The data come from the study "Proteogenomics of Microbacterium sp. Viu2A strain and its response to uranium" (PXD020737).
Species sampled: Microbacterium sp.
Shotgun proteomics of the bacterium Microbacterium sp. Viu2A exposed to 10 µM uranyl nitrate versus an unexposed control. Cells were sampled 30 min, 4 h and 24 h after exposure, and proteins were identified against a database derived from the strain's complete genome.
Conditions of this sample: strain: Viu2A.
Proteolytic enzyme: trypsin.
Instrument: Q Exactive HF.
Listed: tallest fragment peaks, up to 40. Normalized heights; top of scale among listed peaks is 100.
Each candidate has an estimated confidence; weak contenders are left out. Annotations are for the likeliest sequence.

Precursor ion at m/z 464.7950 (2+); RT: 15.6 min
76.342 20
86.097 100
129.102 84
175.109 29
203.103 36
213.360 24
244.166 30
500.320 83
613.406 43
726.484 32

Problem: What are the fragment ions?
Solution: 244.166 [y2], 500.320 [y5], 613.406 [y6], 726.484 [y7], 203.103 [b2], 129.102 [y1-H2O], 175.109 [a2], 86.097 [L/I immonium]

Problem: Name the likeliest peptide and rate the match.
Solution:
  TTIIGAKPK, 99%

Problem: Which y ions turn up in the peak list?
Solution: y2, y5, y6 and y7.

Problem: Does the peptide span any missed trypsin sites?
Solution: Zero missed sites.

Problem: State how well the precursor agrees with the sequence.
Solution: m/z (calc) = 464.7949; error = +0.1 ppm.

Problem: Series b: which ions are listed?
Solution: b2.